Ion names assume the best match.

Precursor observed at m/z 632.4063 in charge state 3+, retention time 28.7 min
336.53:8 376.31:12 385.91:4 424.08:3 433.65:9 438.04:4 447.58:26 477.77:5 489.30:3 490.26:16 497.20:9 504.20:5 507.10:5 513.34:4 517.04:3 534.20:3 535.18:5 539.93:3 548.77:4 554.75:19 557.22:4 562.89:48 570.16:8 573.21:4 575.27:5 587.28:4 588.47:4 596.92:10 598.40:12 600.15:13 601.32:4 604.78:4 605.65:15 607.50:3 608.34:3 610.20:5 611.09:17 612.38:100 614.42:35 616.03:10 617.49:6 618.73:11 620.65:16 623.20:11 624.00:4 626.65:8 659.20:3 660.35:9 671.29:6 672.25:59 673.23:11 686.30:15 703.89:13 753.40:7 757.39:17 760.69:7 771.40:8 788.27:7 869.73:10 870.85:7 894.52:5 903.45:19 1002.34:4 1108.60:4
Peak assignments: y1+ +K[+229.1629] = 376.31, y2+ +Q = 504.20, y3+ +A = 575.27, y4+ +P = 672.25, y5+ +V = 771.40, b1+ +[+229.1629]-K[+229.1629] = 587.28, b5++ = 477.77, b6++ +K[+42.0106] = 562.89, b7++ +V = 612.38, b10++ +PAQ = 760.69, y4+ iso1 = 673.23
Putative peptide: [+229.1629]-K[+229.1629]APAQK[+42.0106]VPAQK[+229.1629] [0.99]
Modified residues: a TMT 6/10/11-plex tag on the N-terminus, a TMT 6/10/11-plex tag on K1, acetylation on K6 and a TMT 6/10/11-plex tag on K11; Elemental formula: C78[13C]12H154N19[15N]3O21; Calculated monoisotopic mass: 1894.1973 Da; Mass error: -0.1 ppm; Bonds covered: 7 of 10; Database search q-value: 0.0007; Protein match: Large ribosomal subunit protein eL14 (RPL14, P50914); Location: 172-182; Species: Homo sapiens; Order taken from the database: A2-Q5

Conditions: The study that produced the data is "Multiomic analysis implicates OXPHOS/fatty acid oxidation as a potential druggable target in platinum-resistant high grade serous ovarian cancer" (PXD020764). Sample species: Homo sapiens. Experimental condition: material: cells; health: high grade serous ovarian cancer; extract: acetyl-lysine peptide enrichment (acetylome); multiplexed conditions: cell line pairs (platinum-sensitive and resistant), carboplatin 8 h, 24 h or vehicle, plus bridge channel. The protein sample was treated with trypsin for digestion. Instrument: Orbitrap Fusion (fragmentation by CID). Fragment tolerance: 0.5 m/z.